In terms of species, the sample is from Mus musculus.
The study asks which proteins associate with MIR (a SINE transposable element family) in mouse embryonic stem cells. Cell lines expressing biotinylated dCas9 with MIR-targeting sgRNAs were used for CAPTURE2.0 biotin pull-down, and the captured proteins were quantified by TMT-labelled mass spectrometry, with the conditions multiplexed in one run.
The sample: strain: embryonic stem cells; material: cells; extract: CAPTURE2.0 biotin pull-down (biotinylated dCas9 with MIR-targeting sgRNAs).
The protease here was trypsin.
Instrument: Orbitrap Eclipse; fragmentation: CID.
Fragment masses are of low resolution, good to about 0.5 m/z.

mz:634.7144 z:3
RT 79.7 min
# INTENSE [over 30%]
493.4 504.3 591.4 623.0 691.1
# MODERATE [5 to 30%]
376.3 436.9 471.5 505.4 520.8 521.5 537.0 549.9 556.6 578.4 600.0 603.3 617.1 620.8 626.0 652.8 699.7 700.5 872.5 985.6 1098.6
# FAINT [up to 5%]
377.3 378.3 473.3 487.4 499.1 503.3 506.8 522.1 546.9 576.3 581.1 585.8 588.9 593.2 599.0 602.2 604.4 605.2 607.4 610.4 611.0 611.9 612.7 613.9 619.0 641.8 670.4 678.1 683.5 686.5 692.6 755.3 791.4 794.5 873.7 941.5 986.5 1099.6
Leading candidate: [+229.1629]-ADVLDVVVASTVQK[+229.1629] - 90%
Mods: a TMT 6/10/11-plex tag on the N-terminus and a TMT 6/10/11-plex tag on K14 | Intensity explained: 41% | Bond coverage: 7 of 13 | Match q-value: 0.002 | Protein match: Lysine-specific demethylase 5B (Kdm5b, Q80Y84) | Species: Mus musculus | Residues whose order the peaks leave open: A1-V7
Explained peaks: 376.3 (y1), 377.3 (y1 iso1), 471.5 (b7 2+), 504.3 (y2), 505.4 (y2 iso1), 520.8 (b8 2+), 556.6 (b9 2+), 600.0 (b10 2+), 603.3 (y3), 604.4 (y3 iso1), 610.4 (b4-H2O), 691.1 (b12-H2O 2+), 791.4 (y5), 941.5 (b7)